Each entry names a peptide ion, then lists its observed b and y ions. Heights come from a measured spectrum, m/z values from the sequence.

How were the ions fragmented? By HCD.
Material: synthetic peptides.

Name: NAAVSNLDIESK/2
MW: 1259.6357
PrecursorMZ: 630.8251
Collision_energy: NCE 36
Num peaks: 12
147.113 8 y1
186.087 100 b2
234.145 29 y2
257.124 76 b3
363.187 24 y3
476.271 25 y4
591.298 21 y5
704.383 6 y6
818.425 8 y7
905.457 50 y8
1004.526 28 y9
1075.563 18 y10

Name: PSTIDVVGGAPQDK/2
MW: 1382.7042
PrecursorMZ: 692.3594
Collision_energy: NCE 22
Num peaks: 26
147.113 10 y1
185.092 17 b2
262.140 7 y2
286.140 18 b3
390.198 2 y3
399.224 26 b4
487.251 57 y4
514.251 36 b5
558.288 9 y5
600.317 5 y12++
613.319 37 b6
615.310 24 y6
643.833 2 y13++
672.331 100 y7
712.388 42 b7
769.409 8 b8
771.400 66 y8
826.430 3 b9
870.468 24 y9
897.468 19 b10
985.495 40 y10
1098.579 10 y11
1122.579 2 b12
1199.627 14 y12
1237.606 5 b13
1286.659 7 y13

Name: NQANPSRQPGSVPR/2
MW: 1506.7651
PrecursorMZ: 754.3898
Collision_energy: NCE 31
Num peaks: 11
175.119 33 y1
243.109 98 b2
272.172 79 y2
314.146 66 b3
371.240 19 y3
428.189 23 b4
540.799 20 y10++
612.346 62 y6
740.405 37 y7
1137.540 28 b11
1236.608 100 b12

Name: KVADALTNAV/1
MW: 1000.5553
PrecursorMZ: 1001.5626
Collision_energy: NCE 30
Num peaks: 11
299.208 12 b3
303.166 6 y3
404.214 5 y4
414.235 47 b4
485.272 36 b5
588.335 7 y6
598.356 100 b6
699.404 61 b7
774.399 6 y8
813.446 38 b8
884.484 75 b9

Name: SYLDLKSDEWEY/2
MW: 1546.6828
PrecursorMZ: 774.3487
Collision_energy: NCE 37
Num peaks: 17
182.081 82 y1
251.103 100 b2
311.124 3 y2
364.187 15 b3
479.214 50 b4
497.203 1 y3
592.298 10 b5
619.290 2 b10++
720.393 3 b6
807.425 5 b7
922.452 11 b8
956.400 5 y7
1051.494 14 b9
1069.484 2 y8
1184.511 2 y9
1237.573 1 b10
1297.595 1 y10

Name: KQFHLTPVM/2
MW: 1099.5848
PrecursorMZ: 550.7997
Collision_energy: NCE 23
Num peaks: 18
150.058 14 y1
249.127 2 y2
257.161 1 b2
346.180 60 y3
378.214 4 b6++
404.229 3 b3
422.723 1 y7++
426.740 15 b7++
447.227 17 y4
476.274 100 b8++
541.288 13 b4
560.311 2 y5
654.372 18 b5
697.370 4 y6
755.420 64 b6
844.439 3 y7
951.541 16 b8
972.497 4 y8

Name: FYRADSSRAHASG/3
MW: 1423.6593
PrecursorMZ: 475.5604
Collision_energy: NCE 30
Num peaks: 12
163.071 20 y2
234.108 4 y3
371.167 1 y4
386.688 6 y8++
442.204 2 y5
467.240 6 b3
492.238 5 b8++
527.757 10 b9++
596.286 100 b10++
631.805 21 b11++
639.303 5 y12++
653.304 14 b5

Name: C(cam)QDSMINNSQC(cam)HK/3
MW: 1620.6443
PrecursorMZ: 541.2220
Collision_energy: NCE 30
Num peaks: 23
147.113 21 y1
284.172 20 y2
289.096 47 b2
330.150 14 y5++
387.172 17 y6++
404.123 24 b3
444.193 60 y7++
444.202 60 y3
491.155 42 b4
500.735 34 y8++
566.255 22 y9++
572.261 22 y4
609.771 28 y10++
622.196 55 b5
659.293 81 y5
667.285 79 y11++
731.314 8 y12++
735.280 17 b6
773.336 59 y6
849.323 5 b7
887.379 100 y7
1000.463 20 y8
1131.503 2 y9

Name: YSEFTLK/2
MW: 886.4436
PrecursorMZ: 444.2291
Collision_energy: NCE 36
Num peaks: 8
147.113 100 y1
251.103 17 b2
260.197 98 y2
361.245 78 y3
380.145 2 b3
508.313 61 y4
637.356 28 y5
724.388 89 y6

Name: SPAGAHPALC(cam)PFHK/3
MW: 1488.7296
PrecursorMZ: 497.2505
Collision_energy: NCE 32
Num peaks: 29
147.113 17 y1
185.092 37 b2
256.129 8 b3
261.127 46 b6++
264.650 2 y4++
284.172 30 y2
344.665 2 y5++
345.172 7 b8++
384.188 4 b5
401.207 1 y6++
401.714 1 b9++
431.240 5 y3
436.726 2 y7++
481.729 3 b10++
485.252 48 y8++
528.293 49 y4
553.782 15 y9++
617.811 28 y11++
653.330 100 y12++
672.319 1 b13++
688.324 24 y5
689.337 8 b8
701.856 17 y13++
801.408 31 y6
802.421 13 b9
872.445 21 y7
962.451 3 b10
969.497 98 y8
1106.556 2 y9

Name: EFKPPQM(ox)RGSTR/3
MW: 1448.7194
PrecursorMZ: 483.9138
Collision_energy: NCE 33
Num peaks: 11
175.119 5 y1
276.167 5 y2
277.118 1 b2
288.664 1 y5++
420.220 2 y4
426.211 1 y7++
474.738 17 y8++
523.264 100 y9++
587.311 12 y10++
638.311 1 b11++
660.846 1 y11++

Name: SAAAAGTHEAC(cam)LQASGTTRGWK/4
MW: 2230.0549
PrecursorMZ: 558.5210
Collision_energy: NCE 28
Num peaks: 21
147.113 10 y1
159.076 42 b2
230.114 14 b3
301.151 5 b4
372.188 3 b5
446.735 5 y8++
482.254 6 y9++
546.283 9 y10++
567.942 5 y15+++
620.632 17 y17+++
644.311 47 y18+++
667.990 52 y19+++
691.669 100 y20+++
715.348 12 y21+++
718.359 6 y13++
805.432 5 y7
851.410 5 y15++
892.464 10 y8
930.445 4 y17++
963.501 8 y9
965.963 4 y18++

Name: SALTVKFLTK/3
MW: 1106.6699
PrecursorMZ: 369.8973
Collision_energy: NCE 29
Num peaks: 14
147.113 66 y1
159.076 76 b2
248.160 54 y2
272.160 4 b3
318.708 9 y5++
361.245 32 y3
368.242 23 y6++
418.766 67 y7++
475.308 35 y8++
508.313 78 y4
510.826 9 y9++
636.408 100 y5
735.476 68 y6
836.524 74 y7